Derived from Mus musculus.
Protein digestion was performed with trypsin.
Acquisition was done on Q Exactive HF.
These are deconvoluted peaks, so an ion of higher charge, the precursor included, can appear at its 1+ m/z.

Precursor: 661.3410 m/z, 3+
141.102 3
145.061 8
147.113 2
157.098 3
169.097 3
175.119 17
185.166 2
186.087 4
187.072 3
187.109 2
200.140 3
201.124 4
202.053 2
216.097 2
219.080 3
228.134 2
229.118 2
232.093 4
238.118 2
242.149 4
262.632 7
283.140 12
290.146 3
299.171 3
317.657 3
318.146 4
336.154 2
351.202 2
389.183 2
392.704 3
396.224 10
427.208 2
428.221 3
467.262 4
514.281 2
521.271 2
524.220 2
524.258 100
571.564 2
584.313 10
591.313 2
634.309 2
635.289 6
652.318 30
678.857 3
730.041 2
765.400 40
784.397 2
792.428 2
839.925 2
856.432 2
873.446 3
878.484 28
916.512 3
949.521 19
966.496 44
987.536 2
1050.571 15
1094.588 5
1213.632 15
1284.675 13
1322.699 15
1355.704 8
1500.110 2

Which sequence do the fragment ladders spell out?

The precursor has m/z 661.3410 and charge 3+, which gives a neutral mass of 1981.001 Da.

y ions read from the C-terminal end; the starting point is water plus a proton (19.018):
y1 175.119: +156.101 = R
y2 290.146: +115.027 = D
y3 427.208: +137.062 = H
y4 524.258: +97.050 = P
y5 652.318: +128.060 = Q
y6 765.400: +113.082 = L/I
y7 878.484: +113.084 = L/I
y8 949.521: +71.037 = A
y9 1050.571: +101.050 = T
y10 1213.632: +163.061 = Y
y11 1284.675: +71.043 = A
y12 1355.704: +71.029 = A
Intact peptide (MH+) less the final y ion: 626.30 = residues not identified by this step

In the b series, reading runs from the N-terminus and begins at a proton (1.007):
b2 145.061: +144.054 = a gap (could be G + S, in either order)
b3 232.093: +87.032 = S

Across the two ladders, b 232.093 to the complement of y 1355.704: 395.22 = residues not identified by this step

These steps get as far as (144.054 Da)S(395.22 Da)AAYTALLQPHDR, leaving the gaps open. L is written for L/I.

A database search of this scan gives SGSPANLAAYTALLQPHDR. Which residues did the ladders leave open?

The gap of 144.054 is SG, calculated 144.053.
The gap of 395.22 is PANL, calculated 395.217.
Calculated mass 1981.002 Da; observed 1981.001 Da.

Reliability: very high
Interpreted peaks:
ion	m/z
int(PA-CO)	141.102
b2	145.061
int(PA)	169.097
y1	175.119
int(AN)	186.087
int(NL-CO)	200.140
int(NL)	228.134
b3	232.093
int(LQ)	242.149
y4(2+)	262.632
int(PAN)	283.140
y2	290.146
int(ANL)	299.171
y5-H2O(2+)	317.657
y5-NH3(2+)	318.146
int(AYT)	336.154
int(PANL)	396.224
y3	427.208
int(PANLA)	467.262
y4	524.258
y16(3+)	584.313
y5-H2O	634.309
y5-NH3	635.289
y5	652.318
y6	765.400
y7	878.484
y8	949.521
y9	1050.571
y10	1213.632
y11	1284.675
y12	1355.704